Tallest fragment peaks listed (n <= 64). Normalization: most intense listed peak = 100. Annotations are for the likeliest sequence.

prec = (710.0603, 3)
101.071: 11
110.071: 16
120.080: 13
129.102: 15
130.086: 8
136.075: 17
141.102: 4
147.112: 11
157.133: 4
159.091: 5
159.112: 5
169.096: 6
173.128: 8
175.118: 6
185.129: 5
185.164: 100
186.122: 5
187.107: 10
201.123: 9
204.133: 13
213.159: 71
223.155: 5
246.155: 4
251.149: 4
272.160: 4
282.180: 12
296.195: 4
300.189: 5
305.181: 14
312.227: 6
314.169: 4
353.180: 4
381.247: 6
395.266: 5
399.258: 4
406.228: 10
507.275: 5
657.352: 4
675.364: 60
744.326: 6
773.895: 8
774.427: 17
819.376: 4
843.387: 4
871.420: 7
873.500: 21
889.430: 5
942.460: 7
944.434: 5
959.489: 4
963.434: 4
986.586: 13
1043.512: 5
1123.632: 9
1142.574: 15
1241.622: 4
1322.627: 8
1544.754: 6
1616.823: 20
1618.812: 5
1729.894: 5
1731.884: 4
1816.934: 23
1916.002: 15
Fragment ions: y_1 at 147.112 | y_2 at 204.133 | y_3 at 305.181 | y_4 at 406.228 | y_5 at 507.275 | y_7 at 675.364 | y_8 at 774.427 | y_9 at 873.500 | y_10 at 986.586 | y_11 at 1123.632 | y_16 at 1616.823 | y_17 at 1729.894 | y_18 at 1816.934 | y_19 at 1916.002 | b_2 at 213.159 | b_3 at 312.227 | b_4 at 399.258 | b_11 at 1142.574 | y_1-H2O at 129.102 | y_1-NH3 at 130.086 | y_2-H2O at 186.122 | y_2-NH3 at 187.107 | y_7-H2O at 657.352 | b_4-H2O at 381.247 | a_2 at 185.164 | internal-PA-CO at 141.102 | internal-LA-CO at 157.133 | internal-PA at 169.096 | internal-SL-CO at 173.128 | internal-LA at 185.129 | internal-SL at 201.123 | internal-HI-CO at 223.155 | internal-HI at 251.149 | internal-SLA at 272.160 | internal-VSL-H2O at 282.180 | internal-VVP at 296.195 | internal-VSL at 300.189 | H immonium at 110.071 | Y immonium at 136.075
Likeliest peptide: LVVSLAGDYSHIVVPATTTGK, firm, 99%
PTMs: none
Formula: C96H158N24O30
Calculated monoisotopic mass: 2127.1576 Da
Precursor mass error: +0.7 ppm
Neutral mass: 2127.159 Da
Order taken from the database: L1-V2, A6-S10, P15-A16

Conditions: Proteins were subjected to digestion with trypsin. Tandem mass spectra were obtained on Q Exactive. Peaks come from MaxQuant's processed lists, in which most multiply charged fragments are given as 1+.